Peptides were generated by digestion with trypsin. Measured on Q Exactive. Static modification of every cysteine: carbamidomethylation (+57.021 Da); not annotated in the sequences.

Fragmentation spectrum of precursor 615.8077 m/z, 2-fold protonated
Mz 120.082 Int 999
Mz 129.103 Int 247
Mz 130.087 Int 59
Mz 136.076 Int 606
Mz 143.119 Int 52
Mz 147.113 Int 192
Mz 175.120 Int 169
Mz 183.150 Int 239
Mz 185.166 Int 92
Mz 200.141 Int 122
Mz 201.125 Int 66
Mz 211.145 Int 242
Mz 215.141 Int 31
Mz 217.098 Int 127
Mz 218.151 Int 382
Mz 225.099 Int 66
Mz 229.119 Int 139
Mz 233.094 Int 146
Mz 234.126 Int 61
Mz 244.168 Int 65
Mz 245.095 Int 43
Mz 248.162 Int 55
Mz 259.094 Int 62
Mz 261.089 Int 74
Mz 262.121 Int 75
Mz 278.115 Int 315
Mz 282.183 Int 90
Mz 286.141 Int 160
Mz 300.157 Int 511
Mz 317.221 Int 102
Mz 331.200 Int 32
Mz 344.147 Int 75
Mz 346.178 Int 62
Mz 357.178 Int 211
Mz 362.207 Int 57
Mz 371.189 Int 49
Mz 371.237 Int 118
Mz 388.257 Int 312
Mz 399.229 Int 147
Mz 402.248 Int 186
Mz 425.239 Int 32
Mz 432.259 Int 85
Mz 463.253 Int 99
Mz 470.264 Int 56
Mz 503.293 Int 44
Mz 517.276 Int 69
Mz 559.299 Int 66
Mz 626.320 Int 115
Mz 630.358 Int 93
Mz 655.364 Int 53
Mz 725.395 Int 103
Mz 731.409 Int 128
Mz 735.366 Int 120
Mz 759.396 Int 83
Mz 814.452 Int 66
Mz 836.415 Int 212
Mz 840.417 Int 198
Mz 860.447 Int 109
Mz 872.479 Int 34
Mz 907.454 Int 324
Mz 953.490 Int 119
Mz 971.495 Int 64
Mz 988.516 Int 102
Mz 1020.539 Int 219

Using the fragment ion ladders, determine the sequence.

For the precursor at m/z 615.8077 in charge state 2+, the neutral mass is 1229.601 Da.

Beginning at water plus a proton (19.018), read the y ions from the C-terminus:
y1 147.113: +128.095 = K
y2 248.162: +101.049 = T
y3 362.207: +114.045 = N
y4 463.253: +101.046 = T
y5 626.320: +163.067 = Y
y6 725.395: +99.075 = V
y7 840.417: +115.022 = D
y8 953.490: +113.073 = L/I
How far from the last y ion to MH+? 277.12 = maybe N + Y; order not shown

These steps get as far as <gap 277.12>LDVYTNTK, leaving the gaps open. Read L as L or I.

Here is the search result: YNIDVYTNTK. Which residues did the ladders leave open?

- YN: calculated 277.106, observed 277.12
Peptide mass: 1229.593 Da (calculated).

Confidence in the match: 99%
Peak annotations: y1 at 147.113, y2 at 248.162, y3 at 362.207, y4 at 463.253, y5 at 626.320, y6 at 725.395, y7 at 840.417, y8 at 953.490, b2 at 278.115, y1-H2O at 129.103, y1-NH3 at 130.087, b2-NH3 at 261.089, imm(Y) at 136.076